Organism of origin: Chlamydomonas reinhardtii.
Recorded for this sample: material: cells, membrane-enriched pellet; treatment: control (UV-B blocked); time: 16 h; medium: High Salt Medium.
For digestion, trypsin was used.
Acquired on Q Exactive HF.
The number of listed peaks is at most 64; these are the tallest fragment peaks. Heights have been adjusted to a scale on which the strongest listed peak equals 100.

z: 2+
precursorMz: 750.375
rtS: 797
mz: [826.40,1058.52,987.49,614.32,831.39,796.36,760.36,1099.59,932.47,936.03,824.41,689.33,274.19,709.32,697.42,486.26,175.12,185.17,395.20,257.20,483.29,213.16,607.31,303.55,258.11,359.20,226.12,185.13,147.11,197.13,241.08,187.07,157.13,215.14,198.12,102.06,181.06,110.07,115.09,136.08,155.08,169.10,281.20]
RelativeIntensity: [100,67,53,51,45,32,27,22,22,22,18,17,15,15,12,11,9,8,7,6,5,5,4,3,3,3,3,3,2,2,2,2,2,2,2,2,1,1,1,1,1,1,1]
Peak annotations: 175.12: y(1) | 689.33: y(6) | 760.36: y(7) | 831.39: y(8) | 987.49: y(10) | 1058.52: y(11) | 185.13: b(2) | 157.13: a(2) | 258.11: GAE internal | 102.06: imm. E
Proposed peptide: ALEQAGVAAGAEQER, probability 99%
Mods: none | Molecular formula: C61H102N20O24 | Monoisotopic mass: 1498.7376 Da | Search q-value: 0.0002 | Protein's organism: Chlamydomonas reinhardtii | Residues whose order the peaks leave open: A1-L2, E3-Q4, G6-V7, G10-E14